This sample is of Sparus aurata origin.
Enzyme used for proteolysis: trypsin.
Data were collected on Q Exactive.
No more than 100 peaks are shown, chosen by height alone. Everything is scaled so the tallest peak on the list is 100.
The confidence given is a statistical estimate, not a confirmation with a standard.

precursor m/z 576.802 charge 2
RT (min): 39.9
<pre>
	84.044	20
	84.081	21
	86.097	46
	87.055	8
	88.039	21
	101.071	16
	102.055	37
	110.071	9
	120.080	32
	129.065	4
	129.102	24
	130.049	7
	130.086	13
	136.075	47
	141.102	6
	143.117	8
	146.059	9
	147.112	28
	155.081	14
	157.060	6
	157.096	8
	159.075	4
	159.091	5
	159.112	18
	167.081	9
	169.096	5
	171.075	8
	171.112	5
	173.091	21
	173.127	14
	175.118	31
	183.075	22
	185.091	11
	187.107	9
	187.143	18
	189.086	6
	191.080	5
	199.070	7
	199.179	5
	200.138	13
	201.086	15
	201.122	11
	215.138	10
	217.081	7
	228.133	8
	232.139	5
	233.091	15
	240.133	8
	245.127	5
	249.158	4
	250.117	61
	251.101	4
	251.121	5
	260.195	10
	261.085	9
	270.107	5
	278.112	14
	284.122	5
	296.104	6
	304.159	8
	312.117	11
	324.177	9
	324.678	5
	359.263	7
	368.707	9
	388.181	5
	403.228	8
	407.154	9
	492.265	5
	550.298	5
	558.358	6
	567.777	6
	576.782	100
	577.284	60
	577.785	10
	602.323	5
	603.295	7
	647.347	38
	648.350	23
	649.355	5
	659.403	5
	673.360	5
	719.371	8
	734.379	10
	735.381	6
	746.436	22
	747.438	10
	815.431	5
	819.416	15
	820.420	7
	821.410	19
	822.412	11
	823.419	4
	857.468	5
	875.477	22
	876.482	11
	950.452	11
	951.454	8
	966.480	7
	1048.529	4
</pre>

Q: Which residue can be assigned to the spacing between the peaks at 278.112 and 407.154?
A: Observed difference: 129.042. Matching residue: glutamate (E). Residue mass: 129.043.

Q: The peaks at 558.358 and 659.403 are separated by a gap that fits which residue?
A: A difference of 101.045 is observed; it matches threonine (T), residue mass 101.048.

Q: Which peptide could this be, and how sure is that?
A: NYESTAQVLK
Reliability: very likely
Could also be: none close

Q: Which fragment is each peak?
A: 84.04 is imm. E-18; 84.08 is imm. K-17; 86.10 is imm. L/I; 87.06 is a1; 101.07 is imm. Q; 102.06 is imm. E; 129.10 is y1-18; 130.09 is y1-17; 136.08 is imm. Y; 147.11 is y1; 250.12 is a2; 251.12 is a2 13C; 260.20 is y2; 261.09 is b2-17; 278.11 is b2; 359.26 is y3; 388.18 is internal STAQ; 407.15 is b3; 558.36 is y5; 659.40 is y6; 746.44 is y7; 747.44 is y7 13C; 857.47 is y8-18; 875.48 is y8; 876.48 is y8 13C

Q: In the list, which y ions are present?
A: y1, y2, y3, y5, y6, y7 and y8.

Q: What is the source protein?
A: Cytochrome c oxidase assembly factor 7 (COA7, A0A671V8S5), residues 50 to 59.